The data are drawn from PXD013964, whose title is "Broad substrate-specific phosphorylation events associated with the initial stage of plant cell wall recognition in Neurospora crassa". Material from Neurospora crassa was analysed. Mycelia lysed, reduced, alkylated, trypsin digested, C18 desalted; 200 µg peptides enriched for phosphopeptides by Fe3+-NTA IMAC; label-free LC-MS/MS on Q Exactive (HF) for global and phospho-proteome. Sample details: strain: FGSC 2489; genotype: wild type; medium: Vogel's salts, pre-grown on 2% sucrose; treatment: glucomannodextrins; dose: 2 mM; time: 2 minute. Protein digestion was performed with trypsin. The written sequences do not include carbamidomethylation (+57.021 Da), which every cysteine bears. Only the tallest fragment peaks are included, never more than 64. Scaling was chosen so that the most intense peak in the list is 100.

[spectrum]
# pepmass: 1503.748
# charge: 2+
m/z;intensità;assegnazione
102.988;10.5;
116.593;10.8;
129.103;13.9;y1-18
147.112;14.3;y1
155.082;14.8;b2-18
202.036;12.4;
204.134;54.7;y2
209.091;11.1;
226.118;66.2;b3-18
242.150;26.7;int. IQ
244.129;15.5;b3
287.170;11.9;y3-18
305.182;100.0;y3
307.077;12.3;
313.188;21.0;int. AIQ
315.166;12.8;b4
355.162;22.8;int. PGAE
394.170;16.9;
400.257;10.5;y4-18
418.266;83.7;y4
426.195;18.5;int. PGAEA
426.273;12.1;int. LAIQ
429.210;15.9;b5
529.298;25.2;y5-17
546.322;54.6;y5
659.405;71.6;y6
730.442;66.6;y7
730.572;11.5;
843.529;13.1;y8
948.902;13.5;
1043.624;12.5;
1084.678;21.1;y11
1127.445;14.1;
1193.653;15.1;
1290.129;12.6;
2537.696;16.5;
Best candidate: ATAANPGAEAFAHNYAYSDAGLLAIQITGK (high, 90%)
Chemical formula: C134H204N36O43 | Calculated monoisotopic mass: 3005.4883 Da | Matched intensity: 82% | Source protein: Cytochrome b-c1 complex subunit 2, mitochondrial (ucr-1, O60044) | Position in protein: 311-340 | Neutral mass: 3005.481 Da | Stretches of unproven order: A1-A3, P6-D19, A20-L22